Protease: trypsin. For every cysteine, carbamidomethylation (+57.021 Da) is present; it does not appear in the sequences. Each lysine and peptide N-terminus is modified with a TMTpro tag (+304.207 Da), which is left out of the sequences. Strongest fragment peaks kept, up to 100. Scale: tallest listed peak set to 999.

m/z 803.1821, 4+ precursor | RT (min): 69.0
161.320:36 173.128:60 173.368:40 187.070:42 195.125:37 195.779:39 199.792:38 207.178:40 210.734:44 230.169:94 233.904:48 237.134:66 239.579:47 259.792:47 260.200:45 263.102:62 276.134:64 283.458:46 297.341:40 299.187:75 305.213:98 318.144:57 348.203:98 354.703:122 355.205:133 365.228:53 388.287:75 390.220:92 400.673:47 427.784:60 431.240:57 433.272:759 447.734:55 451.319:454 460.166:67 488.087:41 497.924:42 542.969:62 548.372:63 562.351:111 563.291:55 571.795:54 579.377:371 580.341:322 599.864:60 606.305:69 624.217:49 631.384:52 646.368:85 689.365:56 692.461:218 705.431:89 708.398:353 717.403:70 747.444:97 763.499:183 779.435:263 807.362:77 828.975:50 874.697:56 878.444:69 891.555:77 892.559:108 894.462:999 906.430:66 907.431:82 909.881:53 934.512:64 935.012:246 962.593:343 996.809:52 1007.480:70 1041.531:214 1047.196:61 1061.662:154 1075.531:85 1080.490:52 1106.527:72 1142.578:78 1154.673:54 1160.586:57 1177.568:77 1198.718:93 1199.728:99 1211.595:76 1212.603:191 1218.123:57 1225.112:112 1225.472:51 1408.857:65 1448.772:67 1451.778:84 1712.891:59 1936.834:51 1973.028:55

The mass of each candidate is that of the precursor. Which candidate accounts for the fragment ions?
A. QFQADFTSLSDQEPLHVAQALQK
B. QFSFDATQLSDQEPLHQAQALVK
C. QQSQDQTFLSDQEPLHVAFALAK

Option: A; peptide: QFQADFTSLSDQEPLHVAQALQK. How many b and y ions match? 18 for A, 8 for B and 2 for C.

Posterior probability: 99%
Fragment annotation: [(451.319, "y1"), (579.377, "y2"), (692.461, "y3"), (763.499, "y4"), (891.555, "y5"), (962.593, "y6"), (1061.662, "y7"), (1198.718, "y8"), (599.864, "y8^2"), (1408.857, "y10"), (934.512, "y14^2"), (433.272, "b1"), (580.341, "b2"), (708.398, "b3"), (779.435, "b4"), (894.462, "b5"), (1041.531, "b6"), (1142.578, "b7"), (562.351, "y2-NH3"), (1211.595, "b8-H2O"), (187.070, "internal AD"), (237.134, "internal HV"), (263.102, "internal DF"), (276.134, "internal FQ"), (348.203, "internal PLH"), (460.166, "internal SDQE"), (646.368, "internal PLHVAQ"), (305.213, "whole tag"), (1199.728, "y8 13C")]